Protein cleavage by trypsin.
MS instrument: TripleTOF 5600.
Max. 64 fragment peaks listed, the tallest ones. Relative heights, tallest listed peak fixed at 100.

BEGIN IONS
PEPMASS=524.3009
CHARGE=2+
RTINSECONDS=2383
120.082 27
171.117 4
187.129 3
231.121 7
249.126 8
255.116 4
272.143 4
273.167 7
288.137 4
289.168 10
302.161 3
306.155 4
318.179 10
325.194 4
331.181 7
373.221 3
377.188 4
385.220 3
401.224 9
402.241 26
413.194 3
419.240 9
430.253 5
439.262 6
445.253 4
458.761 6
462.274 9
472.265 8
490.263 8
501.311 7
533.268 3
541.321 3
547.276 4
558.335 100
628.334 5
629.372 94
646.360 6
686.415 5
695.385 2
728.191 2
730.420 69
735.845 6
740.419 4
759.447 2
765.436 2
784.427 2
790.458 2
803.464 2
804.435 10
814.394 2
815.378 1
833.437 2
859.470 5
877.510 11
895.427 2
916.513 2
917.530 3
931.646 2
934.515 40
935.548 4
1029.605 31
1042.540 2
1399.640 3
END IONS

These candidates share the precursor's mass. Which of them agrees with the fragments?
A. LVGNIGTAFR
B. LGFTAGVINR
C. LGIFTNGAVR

The peptide is LGFTAGVINR (B).

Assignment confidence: high
Peak assignments: 289.168 = y2, 402.241 = y3, 501.311 = y4, 558.335 = y5, 629.372 = y6, 730.420 = y7, 934.515 = y9, 318.179 = b3, 490.263 = b5, 646.360 = b7, 759.447 = b8, 385.220 = y3-17, 859.470 = y8-18, 916.513 = y9-18, 458.761 = y9-18(2+), 401.224 = b4-18, 628.334 = b7-18, 462.274 = a5, 120.082 = F immonium